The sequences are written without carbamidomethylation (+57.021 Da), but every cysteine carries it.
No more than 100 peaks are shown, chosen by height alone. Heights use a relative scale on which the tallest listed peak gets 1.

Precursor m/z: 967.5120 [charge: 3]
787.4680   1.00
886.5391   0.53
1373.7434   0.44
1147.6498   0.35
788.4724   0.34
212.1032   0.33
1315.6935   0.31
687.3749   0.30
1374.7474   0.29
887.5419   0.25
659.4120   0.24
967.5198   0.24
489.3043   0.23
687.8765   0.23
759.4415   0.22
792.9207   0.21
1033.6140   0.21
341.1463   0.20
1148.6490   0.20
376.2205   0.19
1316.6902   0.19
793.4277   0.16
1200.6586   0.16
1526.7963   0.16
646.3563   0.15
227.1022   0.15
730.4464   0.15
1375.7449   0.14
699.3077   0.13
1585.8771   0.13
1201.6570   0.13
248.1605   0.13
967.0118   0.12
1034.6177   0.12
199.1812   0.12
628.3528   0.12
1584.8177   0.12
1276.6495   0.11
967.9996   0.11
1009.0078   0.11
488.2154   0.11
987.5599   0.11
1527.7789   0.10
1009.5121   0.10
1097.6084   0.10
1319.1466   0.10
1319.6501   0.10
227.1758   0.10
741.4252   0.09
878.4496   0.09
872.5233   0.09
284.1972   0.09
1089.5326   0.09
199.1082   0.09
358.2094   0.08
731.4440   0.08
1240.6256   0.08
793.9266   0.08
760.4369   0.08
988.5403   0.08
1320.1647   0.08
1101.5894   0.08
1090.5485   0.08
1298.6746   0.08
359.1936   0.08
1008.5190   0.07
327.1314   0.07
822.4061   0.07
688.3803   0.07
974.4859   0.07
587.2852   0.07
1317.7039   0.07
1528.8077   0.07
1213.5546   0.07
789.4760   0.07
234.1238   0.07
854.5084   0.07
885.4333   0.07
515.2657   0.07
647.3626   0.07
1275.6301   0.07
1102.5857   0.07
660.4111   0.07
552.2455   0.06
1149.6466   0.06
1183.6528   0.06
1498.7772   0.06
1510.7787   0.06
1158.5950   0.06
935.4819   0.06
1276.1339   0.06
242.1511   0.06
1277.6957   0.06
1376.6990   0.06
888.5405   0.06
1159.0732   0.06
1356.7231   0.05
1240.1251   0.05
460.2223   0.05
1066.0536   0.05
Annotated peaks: 199.1082 PE-CO internal | 199.1812 a2 | 212.1032 PN internal | 227.1022 PE internal | 227.1758 b2 | 242.1511 IQ internal | 248.1605 y2 | 284.1972 b3 | 327.1314 DPN internal | 341.1463 NPE internal | 358.2094 y3-H2O | 359.1936 y3-NH3 | 376.2205 y3 | 488.2154 PENF internal | 489.3043 y4 | 552.2455 PNPEN internal | 587.2852 PENFV internal | 628.3528 b7-H2O | 646.3563 b7 | 647.3626 b7 iso1 | 659.4120 y6 | 660.4111 y6 iso1 | 687.3749 y13 2+ | 687.8765 y13 2+ iso1 | 688.3803 y13 2+ iso2 | 699.3077 PNPENF internal | 730.4464 y7 | 731.4440 a8 | 741.4252 b8-H2O | 759.4415 b8 | 787.4680 y8 | 788.4724 y8 iso1 | 789.4760 y8 iso2 | 792.9207 y15 2+ | 793.4277 y15 2+ iso1 | 793.9266 y15 2+ iso2 | 854.5084 b9-H2O | 872.5233 b9 | 886.5391 y9 | 887.5419 y9 iso1 | 888.5405 y9 iso2 | 987.5599 b10 | 1033.6140 y10 | 1034.6177 y10 iso1 | 1101.5894 b11 | 1102.5857 b11 iso1 | 1147.6498 y11 | 1148.6490 y11 iso1 | 1149.6466 y11 iso2 | 1183.6528 b12-NH3 | 1200.6586 b12 | 1201.6570 b12 iso1 | 1298.6746 b13-NH3 | 1315.6935 b13 | 1316.6902 b13 iso1 | 1317.7039 b13 iso2 | 1356.7231 y13-NH3 | 1373.7434 y13 | 1374.7474 y13 iso1 | 1375.7449 y13 iso2 | 1526.7963 b15 | 1584.8177 y15
Matches:
  LLGFGSALLDNVDPNPENFVGAGIIQTK via the M+1 peak | 90%
Mods: none
Calculated mass: 2898.5127 Da
Matched intensity: 76%
Precursor neutral mass: 2899.514 Da (M+1 peak)
Order not fixed by the main ion series: F4-A7, P14-N15, P16-E17, G23-I24, T27-K28

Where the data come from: Derived from Homo sapiens. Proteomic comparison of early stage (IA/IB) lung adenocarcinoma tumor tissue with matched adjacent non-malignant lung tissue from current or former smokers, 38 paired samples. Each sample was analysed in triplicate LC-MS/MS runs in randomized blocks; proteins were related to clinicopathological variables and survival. Sample details: material: lung tissue; clinical group: lung adenocarcinoma tumor; method: nanoLC-MS/MS, Q Exactive Plus, data-dependent, label-free. Digestion of the proteins employed trypsin. How were the ions fragmented? By HCD.